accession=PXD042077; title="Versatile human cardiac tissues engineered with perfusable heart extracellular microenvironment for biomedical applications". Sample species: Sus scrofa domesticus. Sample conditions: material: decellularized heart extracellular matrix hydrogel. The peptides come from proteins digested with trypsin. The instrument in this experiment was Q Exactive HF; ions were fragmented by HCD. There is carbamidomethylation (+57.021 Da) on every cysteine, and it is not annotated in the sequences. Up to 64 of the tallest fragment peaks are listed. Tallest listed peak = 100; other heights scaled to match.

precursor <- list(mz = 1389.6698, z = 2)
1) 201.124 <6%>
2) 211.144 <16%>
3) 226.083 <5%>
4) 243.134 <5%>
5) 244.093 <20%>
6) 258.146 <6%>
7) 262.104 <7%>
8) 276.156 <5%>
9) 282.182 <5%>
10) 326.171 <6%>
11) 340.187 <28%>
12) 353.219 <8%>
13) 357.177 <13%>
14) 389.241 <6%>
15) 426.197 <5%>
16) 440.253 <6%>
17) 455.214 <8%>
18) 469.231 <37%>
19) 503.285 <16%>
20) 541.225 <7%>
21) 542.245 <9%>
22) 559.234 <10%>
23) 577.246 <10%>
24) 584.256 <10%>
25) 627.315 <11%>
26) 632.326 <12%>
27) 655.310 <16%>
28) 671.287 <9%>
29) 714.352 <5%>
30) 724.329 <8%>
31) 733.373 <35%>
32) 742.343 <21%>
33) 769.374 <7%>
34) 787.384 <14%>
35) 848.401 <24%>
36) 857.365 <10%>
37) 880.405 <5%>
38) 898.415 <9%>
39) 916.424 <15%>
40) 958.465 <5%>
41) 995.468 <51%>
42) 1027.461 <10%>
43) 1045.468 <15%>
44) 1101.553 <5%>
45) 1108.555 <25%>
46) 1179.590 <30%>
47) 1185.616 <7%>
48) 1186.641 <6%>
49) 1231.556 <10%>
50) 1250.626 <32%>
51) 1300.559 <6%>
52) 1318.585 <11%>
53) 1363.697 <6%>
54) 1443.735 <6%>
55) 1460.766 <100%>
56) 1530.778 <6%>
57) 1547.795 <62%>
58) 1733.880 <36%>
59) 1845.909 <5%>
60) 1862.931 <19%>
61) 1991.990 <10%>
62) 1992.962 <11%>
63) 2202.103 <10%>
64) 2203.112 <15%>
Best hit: SSSLSDPLEEWSPIAAIFDTENLEK
How sure: firm
PTMs: none; Molecular formula: C123H188N28O45; Theoretical neutral mass: 2777.3283 Da; Mass error: -1.2 ppm; Backbone bonds with an ion: 17 of 24; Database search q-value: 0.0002
Matched peaks:
1) 201.124 <6%> internal-SL
2) 211.144 <16%> internal-PL
3) 226.083 <5%> ?
4) 243.134 <5%> internal-LE
5) 244.093 <20%> b3-H2O
6) 258.146 <6%> y2-H2O
7) 262.104 <7%> b3
8) 276.156 <5%> y2
9) 282.182 <5%> internal-PIA
10) 326.171 <6%> internal-DPL
11) 340.187 <28%> internal-PLE
12) 353.219 <8%> internal-PIAA
13) 357.177 <13%> b4-H2O
14) 389.241 <6%> y3
15) 426.197 <5%> ?
16) 440.253 <6%> ?
17) 455.214 <8%> internal-DPLE
18) 469.231 <37%> internal-PLEE
19) 503.285 <16%> y4
20) 541.225 <7%> ?
21) 542.245 <9%> ?
22) 559.234 <10%> b6-H2O
23) 577.246 <10%> b6
24) 584.256 <10%> ?
25) 627.315 <11%> ?
26) 632.326 <12%> y5
27) 655.310 <16%> internal-PLEEW
28) 671.287 <9%> ?
29) 714.352 <5%> ?
30) 724.329 <8%> ?
31) 733.373 <35%> y6
32) 742.343 <21%> internal-PLEEWS
33) 769.374 <7%> b8-H2O
34) 787.384 <14%> b8
35) 848.401 <24%> y7
36) 857.365 <10%> ?
37) 880.405 <5%> ?
38) 898.415 <9%> b9-H2O
39) 916.424 <15%> b9
40) 958.465 <5%> ?
41) 995.468 <51%> y8
42) 1027.461 <10%> b10-H2O
43) 1045.468 <15%> b10
44) 1101.553 <5%> y19^2
45) 1108.555 <25%> y9
46) 1179.590 <30%> y10
47) 1185.616 <7%> ?
48) 1186.641 <6%> ?
49) 1231.556 <10%> b11
50) 1250.626 <32%> y11
51) 1300.559 <6%> b12-H2O
52) 1318.585 <11%> b12
53) 1363.697 <6%> ?
54) 1443.735 <6%> y13-NH3
55) 1460.766 <100%> y13
56) 1530.778 <6%> y14-NH3
57) 1547.795 <62%> y14
58) 1733.880 <36%> y15
59) 1845.909 <5%> y16-NH3
60) 1862.931 <19%> y16
61) 1991.990 <10%> ?
62) 1992.962 <11%> ?
63) 2202.103 <10%> y19
64) 2203.112 <15%> y19+i